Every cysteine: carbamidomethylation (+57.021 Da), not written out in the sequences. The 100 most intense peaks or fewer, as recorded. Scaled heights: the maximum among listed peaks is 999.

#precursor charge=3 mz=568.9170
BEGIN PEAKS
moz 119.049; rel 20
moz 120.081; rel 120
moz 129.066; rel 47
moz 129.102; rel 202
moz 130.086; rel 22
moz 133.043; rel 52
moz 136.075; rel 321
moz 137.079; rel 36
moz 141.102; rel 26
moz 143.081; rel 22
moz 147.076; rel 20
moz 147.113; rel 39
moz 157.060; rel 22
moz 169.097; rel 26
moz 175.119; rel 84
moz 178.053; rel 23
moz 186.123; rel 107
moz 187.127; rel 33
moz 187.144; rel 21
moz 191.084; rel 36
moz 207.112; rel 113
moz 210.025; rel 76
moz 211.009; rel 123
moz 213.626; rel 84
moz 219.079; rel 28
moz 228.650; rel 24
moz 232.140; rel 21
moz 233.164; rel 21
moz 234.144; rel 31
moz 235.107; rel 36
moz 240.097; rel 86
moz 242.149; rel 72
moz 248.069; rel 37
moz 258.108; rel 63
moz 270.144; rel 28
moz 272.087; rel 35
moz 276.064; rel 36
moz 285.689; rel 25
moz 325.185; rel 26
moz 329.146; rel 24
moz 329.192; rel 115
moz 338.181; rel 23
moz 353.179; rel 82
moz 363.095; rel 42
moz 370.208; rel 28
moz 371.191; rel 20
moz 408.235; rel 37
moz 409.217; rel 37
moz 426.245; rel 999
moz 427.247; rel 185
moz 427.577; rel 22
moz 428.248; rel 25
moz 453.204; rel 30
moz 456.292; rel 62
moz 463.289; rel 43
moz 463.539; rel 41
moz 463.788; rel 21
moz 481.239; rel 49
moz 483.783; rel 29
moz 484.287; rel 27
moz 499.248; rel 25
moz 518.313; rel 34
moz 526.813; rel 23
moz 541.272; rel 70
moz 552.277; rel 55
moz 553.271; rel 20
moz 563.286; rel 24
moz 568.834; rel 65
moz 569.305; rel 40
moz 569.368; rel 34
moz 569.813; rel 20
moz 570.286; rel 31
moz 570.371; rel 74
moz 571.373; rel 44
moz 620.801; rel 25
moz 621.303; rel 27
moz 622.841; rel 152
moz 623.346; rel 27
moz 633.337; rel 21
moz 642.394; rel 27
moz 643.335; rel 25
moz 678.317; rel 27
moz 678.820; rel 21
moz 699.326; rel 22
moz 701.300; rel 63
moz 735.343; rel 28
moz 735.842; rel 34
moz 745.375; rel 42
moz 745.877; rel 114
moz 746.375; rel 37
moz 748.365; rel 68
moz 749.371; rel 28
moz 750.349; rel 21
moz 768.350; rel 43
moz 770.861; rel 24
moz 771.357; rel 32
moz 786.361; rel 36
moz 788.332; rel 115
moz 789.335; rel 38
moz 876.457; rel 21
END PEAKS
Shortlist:
  EQLQAESMSCDPPGR (confidence 99%)
Chemical formula: C67H109N21O27S2
Monoisotopic mass: 1703.7243 Da
Mass error: +2.8 ppm
Share of listed intensity explained: 43%
Cleavages seen: 12 of 14
From protein: CWF19-like protein 2 (Cwf19l2, Q8BG79)
Protein positions: 447-461
Order not shown by the fragments: E1-Q2, A5-E6
Ions assigned:
mz,ion
133.043,imm C(cam)
175.119,y1
213.626,y4^2
232.140,y2
240.097,b2-H2O
258.108,b2
329.146,int QAE
329.192,y3
353.179,b3-H2O
363.095,int SCD
370.208,int QLQ
371.191,b3
408.235,y4-H2O
409.217,y4-NH3
426.245,y4
427.247,y4 13C
428.248,y4 13C2
481.239,b4-H2O
499.248,b4
541.272,y5
552.277,b5-H2O
553.271,b5-H2O 13C
699.326,b6
701.300,y6
768.350,b7-H2O
786.361,b7
788.332,y7
789.335,y7 13C

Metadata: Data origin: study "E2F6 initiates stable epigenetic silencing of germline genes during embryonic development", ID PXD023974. This one is from Mus musculus. Sample details: strain: E14TG2a embryonic stem cells; material: nuclear extract; genotype: 3xHA-E2F6 expressing; treatment: anti-HA immunoprecipitation. The peptides were measured on Q Exactive Plus.